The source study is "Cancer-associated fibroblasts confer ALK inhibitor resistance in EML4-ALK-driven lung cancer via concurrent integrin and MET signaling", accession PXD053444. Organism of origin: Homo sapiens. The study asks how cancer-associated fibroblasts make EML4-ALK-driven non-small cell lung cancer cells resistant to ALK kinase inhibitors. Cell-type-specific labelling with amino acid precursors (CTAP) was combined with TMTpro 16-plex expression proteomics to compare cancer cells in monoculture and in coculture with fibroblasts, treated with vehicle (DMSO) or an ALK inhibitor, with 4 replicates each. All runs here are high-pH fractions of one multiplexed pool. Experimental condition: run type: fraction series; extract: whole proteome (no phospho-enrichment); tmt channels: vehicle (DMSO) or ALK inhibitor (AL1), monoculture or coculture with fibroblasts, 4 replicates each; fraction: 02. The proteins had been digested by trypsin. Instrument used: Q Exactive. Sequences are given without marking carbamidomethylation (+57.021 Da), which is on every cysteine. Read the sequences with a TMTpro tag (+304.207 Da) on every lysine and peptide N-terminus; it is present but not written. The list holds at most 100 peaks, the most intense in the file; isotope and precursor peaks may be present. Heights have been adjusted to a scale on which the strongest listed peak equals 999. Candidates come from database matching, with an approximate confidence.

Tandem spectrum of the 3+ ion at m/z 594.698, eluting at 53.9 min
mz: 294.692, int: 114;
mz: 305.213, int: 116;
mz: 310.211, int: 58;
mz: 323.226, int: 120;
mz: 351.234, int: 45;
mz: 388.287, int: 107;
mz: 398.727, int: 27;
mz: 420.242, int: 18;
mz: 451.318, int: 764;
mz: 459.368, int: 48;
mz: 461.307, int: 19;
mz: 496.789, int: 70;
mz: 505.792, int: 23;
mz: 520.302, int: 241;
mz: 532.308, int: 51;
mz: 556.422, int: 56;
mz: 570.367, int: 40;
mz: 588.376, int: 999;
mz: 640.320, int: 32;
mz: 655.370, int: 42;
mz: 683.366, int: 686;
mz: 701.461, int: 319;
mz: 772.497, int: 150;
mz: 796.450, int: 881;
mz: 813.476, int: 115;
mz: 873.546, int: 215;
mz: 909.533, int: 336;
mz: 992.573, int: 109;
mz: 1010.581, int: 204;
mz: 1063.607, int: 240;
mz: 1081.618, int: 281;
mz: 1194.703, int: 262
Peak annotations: 451.318 (y1 +K), 588.376 (y2 +H), 294.692 (y2^2), 701.461 (y3 +I), 351.234 (y3^2), 772.497 (y4 +A), 873.546 (y5 +T), 520.302 (b2 +SQ), 683.366 (b3 +Y), 796.450 (b4 +L), 909.533 (b5 +L), 1010.581 (b6 +T), 1081.618 (b7 +A), 1194.703 (b8 +I), 570.367 (y2-18), 992.573 (b6-18), 1063.607 (b7-18), 655.370 (a3), 305.213 (cleaved tag)
Sequence: SQYLLTAIHK
Est. probability: 0.99
Not ruled out: none in contention
Modified residues: only the fixed ones | Calculated mass: 1781.0697 Da | Intensity explained: 89% | Backbone bonds with an ion: 8 of 9 | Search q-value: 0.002 | Source protein: Secreted frizzled-related protein 1 (SFRP1, Q8N474) | Protein's organism: Homo sapiens | Observed mass: 1781.072 Da